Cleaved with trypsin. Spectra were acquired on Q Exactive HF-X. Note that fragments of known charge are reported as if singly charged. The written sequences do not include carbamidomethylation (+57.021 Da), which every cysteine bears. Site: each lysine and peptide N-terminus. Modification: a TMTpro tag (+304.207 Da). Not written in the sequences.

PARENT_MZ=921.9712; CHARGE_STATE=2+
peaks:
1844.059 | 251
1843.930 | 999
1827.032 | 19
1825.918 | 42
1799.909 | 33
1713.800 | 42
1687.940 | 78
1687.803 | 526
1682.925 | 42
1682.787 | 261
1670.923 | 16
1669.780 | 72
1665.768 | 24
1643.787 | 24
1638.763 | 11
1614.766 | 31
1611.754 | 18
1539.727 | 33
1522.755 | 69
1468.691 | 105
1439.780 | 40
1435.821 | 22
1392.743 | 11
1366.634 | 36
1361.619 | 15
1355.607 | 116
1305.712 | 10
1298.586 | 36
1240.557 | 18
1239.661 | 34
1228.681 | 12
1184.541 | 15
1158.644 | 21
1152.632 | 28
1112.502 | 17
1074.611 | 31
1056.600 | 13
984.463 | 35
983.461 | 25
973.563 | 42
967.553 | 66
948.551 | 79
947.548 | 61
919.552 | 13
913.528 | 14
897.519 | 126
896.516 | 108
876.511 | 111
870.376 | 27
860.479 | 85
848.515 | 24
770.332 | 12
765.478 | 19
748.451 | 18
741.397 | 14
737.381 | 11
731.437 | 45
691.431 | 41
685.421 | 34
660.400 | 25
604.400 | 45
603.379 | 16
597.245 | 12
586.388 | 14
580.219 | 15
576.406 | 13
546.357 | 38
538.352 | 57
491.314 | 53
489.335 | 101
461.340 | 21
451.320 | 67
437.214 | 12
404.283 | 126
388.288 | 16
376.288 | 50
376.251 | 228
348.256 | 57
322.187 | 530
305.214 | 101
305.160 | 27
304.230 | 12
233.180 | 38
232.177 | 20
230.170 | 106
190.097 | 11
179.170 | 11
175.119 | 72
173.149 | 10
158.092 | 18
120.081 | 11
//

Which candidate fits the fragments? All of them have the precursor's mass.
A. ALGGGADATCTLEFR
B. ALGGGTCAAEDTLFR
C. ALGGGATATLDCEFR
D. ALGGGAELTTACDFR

The answer is D.

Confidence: very strong
Fragment matches:
- imm(F), 120.081
- y1-17, 158.092
- y1, 175.119
- y2-17, 305.160
- whole tag, 305.214
- y2, 322.187
- a1, 348.256
- b1, 376.251
- y3, 437.214
- a2, 461.340
- b2, 489.335
- b3, 546.357
- y4-17, 580.219
- y4, 597.245
- b4, 603.379
- b5, 660.400
- b6, 731.437
- b7, 860.479
- y7, 870.376
- b8, 973.563
- y8, 983.461
- b9-18, 1056.600
- b9, 1074.611
- y9, 1112.502
- b11-18, 1228.681
- y11, 1240.557